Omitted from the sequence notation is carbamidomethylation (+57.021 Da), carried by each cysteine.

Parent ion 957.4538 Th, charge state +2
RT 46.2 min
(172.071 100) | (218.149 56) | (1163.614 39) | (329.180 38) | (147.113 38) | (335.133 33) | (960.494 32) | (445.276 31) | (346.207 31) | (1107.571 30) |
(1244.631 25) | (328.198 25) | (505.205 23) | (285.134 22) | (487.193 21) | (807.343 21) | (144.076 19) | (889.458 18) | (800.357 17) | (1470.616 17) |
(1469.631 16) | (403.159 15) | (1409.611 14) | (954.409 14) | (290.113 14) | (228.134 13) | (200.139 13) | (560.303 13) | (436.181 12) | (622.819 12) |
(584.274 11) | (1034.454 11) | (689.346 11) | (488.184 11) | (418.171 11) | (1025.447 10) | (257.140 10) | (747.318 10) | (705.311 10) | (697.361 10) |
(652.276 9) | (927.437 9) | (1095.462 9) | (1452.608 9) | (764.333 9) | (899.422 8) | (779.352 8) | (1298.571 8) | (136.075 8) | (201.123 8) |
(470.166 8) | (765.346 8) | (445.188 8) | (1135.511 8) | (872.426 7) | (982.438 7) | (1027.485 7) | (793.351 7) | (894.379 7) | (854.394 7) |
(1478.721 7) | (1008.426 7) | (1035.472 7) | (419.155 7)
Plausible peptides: {"(carb)-QYTSFHFASLEDVQAK": "almost certain, 99%"}
Modifications: carbamylation on the N-terminus
Elemental formula: C86H124N22O28
Theoretical neutral mass: 1912.8955 Da
Precursor mass error: -1.3 ppm
Explained intensity: 70%
Protein match: Serpin B3 (SERPINB3, P29508)
Residues: 215-230
Fragment matches: b1 = 172.071, y2 = 218.149, y3-NH3 = 329.180, y1 = 147.113, b2 = 335.133, y9 = 960.494, y4 = 445.276, y3 = 346.207, y10 = 1107.571, y11 = 1244.631, y3-H2O = 328.198, b4-H2O = 505.205, int. FH = 285.134, b6 = 807.343, a1 = 144.076, y8 = 889.458, b12 = 1469.631, b7 = 954.409, int. VQ = 228.134, y2-H2O = 200.139, y5 = 560.303, b3 = 436.181, y11++ = 622.819, y6 = 689.346, b3-H2O = 418.171, b8 = 1025.447, int. FH-CO = 257.140, b5-H2O = 652.276, b9-NH3 = 1095.462, b12-NH3 = 1452.608, imm Y = 136.075, y2-NH3 = 201.123, y8-NH3 = 872.426, y13 = 1478.721, b8-NH3 = 1008.426, b3-NH3 = 419.155

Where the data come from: The analysed material came from Homo sapiens. Experimental condition: material: lung tissue; clinical group: lung squamous cell carcinoma tumor; method: label-free LC-MS/MS, Q Exactive, basic reversed-phase fractionation; fraction: bRPLC fraction 11. The digestion used trypsin. Precursor fragmentation: HCD.